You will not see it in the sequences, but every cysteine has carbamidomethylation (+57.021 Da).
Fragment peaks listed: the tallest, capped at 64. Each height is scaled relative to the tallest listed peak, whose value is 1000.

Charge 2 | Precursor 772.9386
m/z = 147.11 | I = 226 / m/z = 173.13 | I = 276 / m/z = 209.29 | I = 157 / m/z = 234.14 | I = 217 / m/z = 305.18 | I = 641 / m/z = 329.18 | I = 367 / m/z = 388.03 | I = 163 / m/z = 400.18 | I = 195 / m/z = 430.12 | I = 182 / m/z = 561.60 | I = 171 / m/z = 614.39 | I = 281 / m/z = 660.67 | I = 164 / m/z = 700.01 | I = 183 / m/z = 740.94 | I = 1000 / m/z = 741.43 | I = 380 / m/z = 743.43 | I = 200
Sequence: SIQVM(+15.99)KVEPIVASK
Conf.: 0.90
Mods: oxidation on M5
Elemental formula: C68H121N17O21S
Calculated monoisotopic mass: 1543.8644 Da
Matched intensity: 67%
Bond coverage: 6 of 13
Source protein: 60S ribosomal protein L18a (TRIADDRAFT_63193, B3RIM5)
Residues the ladder does not order: S1-Q3, V4-V7, P9-V11
Fragment ions: y1 +K 147.11, y2 +S 234.14, y3 +A 305.18, y6 +PIV 614.39, y7 +E 743.43, b3 +SIQ 329.18, a2 173.13, p-CH4SO²⁺ 740.94

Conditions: Organism: Trichoplax sp. H2. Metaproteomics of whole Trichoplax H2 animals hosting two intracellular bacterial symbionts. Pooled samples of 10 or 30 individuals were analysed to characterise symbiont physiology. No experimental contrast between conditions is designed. Experimental condition: material: whole animals. The peptides result from digestion with trypsin. The instrument in this experiment was Q Exactive; ions were fragmented by HCD.